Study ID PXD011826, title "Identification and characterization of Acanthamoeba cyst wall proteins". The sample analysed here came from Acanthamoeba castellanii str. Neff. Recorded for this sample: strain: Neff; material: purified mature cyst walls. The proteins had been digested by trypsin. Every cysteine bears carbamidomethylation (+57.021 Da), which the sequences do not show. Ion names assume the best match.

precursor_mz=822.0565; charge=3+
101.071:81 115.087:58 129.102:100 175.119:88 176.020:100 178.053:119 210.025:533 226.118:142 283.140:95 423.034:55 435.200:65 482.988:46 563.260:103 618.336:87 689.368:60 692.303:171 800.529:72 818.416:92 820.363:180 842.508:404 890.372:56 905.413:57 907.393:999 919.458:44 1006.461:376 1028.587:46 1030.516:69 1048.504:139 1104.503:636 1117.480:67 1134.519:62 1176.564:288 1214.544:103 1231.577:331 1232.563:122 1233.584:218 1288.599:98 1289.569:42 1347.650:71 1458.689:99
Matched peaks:
imm(Q)	101.071
a2	129.102
y1	175.119
int. PQ	226.118
int. QGP	283.140
y3	435.200
y4	563.260
b6	618.336
b7	689.368
y5	692.303
b8	818.416
y6	820.363
y7-17	890.372
y7	907.393
b9	919.458
y8	1006.461
b10	1048.504
y9	1134.519
b11	1176.564
y10-17	1214.544
y10	1231.577
b12	1233.584
y11	1288.599
b14	1458.689
What it could be:
  VGNPLHAETEQGPQVSQEQMER, almost certain, 99%
Modified residues: none
Molecular formula: C101H162N32O38S
Calculated mass: 2463.1448 Da
Error: +1.1 ppm
Explained intensity: 62%
Bonds covered: 15 of 21
Observed mass: 2463.148 Da